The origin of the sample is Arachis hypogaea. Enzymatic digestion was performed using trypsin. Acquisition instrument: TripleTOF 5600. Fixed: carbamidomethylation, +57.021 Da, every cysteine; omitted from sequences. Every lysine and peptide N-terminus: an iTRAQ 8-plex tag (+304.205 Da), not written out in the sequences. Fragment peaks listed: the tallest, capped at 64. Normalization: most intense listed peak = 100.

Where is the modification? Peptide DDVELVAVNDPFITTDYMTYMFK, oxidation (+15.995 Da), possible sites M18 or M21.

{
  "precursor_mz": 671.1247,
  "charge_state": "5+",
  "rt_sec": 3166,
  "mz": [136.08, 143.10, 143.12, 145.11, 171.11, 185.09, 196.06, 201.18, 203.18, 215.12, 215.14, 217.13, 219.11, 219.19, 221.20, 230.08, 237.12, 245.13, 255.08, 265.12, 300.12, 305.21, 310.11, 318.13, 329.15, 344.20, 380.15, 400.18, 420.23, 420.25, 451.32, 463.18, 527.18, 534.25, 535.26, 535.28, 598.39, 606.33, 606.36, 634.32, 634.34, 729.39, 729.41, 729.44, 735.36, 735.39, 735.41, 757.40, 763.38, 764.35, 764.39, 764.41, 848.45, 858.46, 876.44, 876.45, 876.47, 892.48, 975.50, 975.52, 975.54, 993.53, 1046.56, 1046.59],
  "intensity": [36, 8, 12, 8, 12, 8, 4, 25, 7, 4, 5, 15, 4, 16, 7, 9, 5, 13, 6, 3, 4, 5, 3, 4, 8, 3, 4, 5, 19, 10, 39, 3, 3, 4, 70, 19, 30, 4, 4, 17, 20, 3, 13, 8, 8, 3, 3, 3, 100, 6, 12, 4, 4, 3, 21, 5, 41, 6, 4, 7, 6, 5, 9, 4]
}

Modification site M18, peptide DDVELVAVNDPFITTDYM(ox)TYMFK. The ions y3 at 729.41, y4 at 892.48 and y5 at 993.53 fit M18 and not M21.

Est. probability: 99%
Identified fragments:
mz,ion
451.32,y1
598.39,y2
729.41,y3
892.48,y4
993.53,y5
420.23,b1
535.26,b2
634.34,b3
763.38,b4
876.45,b5
975.54,b6
1046.56,b7
975.52,y5-18
858.46,b5-18
606.33,a3
215.14,int IT
217.13,int PF-28
245.13,int PF
300.12,int TTD-18
318.13,int TTD
136.08,Y immonium